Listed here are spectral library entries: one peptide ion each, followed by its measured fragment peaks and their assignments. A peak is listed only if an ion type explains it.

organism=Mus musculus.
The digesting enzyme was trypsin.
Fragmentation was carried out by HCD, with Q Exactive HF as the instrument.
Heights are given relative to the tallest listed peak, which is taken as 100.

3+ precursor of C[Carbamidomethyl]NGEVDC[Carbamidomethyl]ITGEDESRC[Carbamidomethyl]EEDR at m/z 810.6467
175.120 26 y1
258.055 21 b2-NH3
275.081 26 b2
290.146 14 y2
315.076 8 b3-NH3
332.104 11 b3
443.135 9 b4-H2O
444.120 26 b4-NH3
461.146 15 b4
476.202 8 y7²⁺
540.723 20 y8²⁺
691.267 18 y11²⁺
741.790 42 y12²⁺
798.335 13 y13²⁺
804.976 10 precursor-NH3³⁺
878.350 52 y14²⁺
927.354 11 y15-NH3²⁺
935.864 100 y15²⁺
985.398 67 y16²⁺
1049.922 16 y17²⁺
1069.921 9 y18-NH3²⁺
1078.431 72 y18²⁺
1135.453 11 y19²⁺
ID confidence: near certain, 99%

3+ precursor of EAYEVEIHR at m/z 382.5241
173.092 16 a2
175.119 64 y1
183.076 20 b2-H2O
213.134 11 y3²⁺
268.651 30 y4-H2O²⁺
312.179 60 y2
327.190 25 y5²⁺
425.263 79 y3
536.294 14 y4-H2O
554.305 100 y4
653.374 67 y5
764.404 15 y6-H2O
782.416 19 y6
ID confidence: near certain, 99%

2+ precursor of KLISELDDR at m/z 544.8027
175.119 49 y1
224.176 10 b2-H2O
242.187 11 b2
290.146 51 y2
355.270 10 b3
518.257 16 y4
734.332 64 y6
799.454 15 b7
847.418 100 y7
960.501 54 y8
ID confidence: near certain, 99%